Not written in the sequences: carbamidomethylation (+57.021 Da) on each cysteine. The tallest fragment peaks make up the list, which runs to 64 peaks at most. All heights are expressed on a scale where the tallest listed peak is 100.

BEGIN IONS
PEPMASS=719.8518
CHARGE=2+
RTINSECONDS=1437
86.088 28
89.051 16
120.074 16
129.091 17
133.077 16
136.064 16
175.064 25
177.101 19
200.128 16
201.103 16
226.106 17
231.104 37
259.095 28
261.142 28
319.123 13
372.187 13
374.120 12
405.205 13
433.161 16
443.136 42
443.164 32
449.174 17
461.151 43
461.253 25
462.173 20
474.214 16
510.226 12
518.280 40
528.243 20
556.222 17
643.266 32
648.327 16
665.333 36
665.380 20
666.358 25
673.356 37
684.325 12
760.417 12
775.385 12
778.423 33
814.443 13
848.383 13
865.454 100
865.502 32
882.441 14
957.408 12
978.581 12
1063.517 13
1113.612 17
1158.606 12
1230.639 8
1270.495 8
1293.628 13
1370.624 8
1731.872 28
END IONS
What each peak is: 261.14 [y2], 461.25 [y4], 518.28 [y5], 665.33 [y6], 778.42 [y7], 865.45 [y8], 259.10 [b2], 374.12 [b3], 461.15 [b4], 648.33 [y6-17], 760.42 [y7-18], 443.14 [b4-18], 556.22 [b5-18], 643.27 [b6-18], 231.10 [a2], 433.16 [a4], 405.21 [int. SLFG]
Proposed sequence: (-17.03)-QFDSLSLFGSINK
Probability: 0.99
Molecular formula: C66H99N15O21
Error: -17.3 ppm
Explained intensity: 45%
Bond coverage: 9 of 12
Order not fixed by the main ion series: Q1-F2, S10-I11, N12-K13

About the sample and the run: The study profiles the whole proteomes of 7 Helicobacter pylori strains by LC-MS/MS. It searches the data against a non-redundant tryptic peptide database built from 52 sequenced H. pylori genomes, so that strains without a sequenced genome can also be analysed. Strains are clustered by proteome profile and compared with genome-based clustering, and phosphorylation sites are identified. Conditions of this sample: organism: Helicobacter pylori. Peptides were produced with trypsin as the protease.